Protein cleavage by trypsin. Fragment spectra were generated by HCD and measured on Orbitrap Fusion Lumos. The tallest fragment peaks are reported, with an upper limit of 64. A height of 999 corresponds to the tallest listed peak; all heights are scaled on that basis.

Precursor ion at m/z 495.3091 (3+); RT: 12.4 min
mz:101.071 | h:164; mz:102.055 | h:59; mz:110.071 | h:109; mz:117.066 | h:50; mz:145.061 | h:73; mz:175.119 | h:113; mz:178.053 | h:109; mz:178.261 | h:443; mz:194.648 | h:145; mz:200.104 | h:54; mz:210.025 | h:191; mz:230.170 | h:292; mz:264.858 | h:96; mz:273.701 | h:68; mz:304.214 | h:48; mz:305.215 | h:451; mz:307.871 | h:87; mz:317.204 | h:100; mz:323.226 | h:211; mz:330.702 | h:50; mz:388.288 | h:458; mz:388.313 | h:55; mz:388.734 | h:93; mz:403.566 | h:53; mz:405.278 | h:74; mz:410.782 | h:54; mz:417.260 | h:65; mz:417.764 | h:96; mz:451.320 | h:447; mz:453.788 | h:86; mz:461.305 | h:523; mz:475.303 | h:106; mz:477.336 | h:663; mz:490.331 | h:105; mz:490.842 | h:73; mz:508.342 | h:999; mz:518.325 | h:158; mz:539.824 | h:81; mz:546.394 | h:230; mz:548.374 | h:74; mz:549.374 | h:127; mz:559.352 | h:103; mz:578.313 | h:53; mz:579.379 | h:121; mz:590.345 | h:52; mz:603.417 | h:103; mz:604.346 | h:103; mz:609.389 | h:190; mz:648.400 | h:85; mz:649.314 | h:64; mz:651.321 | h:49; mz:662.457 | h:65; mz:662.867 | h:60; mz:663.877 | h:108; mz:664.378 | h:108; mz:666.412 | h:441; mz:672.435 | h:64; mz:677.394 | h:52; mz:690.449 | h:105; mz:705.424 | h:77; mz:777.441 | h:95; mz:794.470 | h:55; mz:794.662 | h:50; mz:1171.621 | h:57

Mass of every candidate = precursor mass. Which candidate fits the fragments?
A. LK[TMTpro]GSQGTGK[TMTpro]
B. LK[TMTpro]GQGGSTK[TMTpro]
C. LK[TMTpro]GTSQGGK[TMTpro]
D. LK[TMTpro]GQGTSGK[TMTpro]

Answer: A
b and y ions that find a matching peak: 9 for A, 4 for B, 5 for C and 5 for D.

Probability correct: 99%
Peak labels:
- 508.342: y_2
- 305.215: whole tag
- 451.320: y_1
- 666.412: y_4
- 546.394: b_2
- 609.389: y_3
- 101.071: immonium Q
- 490.331: y_2-H2O
- 690.449: b_4
- 603.417: b_3
- 777.441: y_5-NH3
- 388.734: y_5-H2O++
- 648.400: y_4-H2O
- 705.424: internal K[TMTpro]GSQ
- 273.701: b_2++
- 662.457: a_4
- 672.435: b_4-H2O
- 794.470: y_5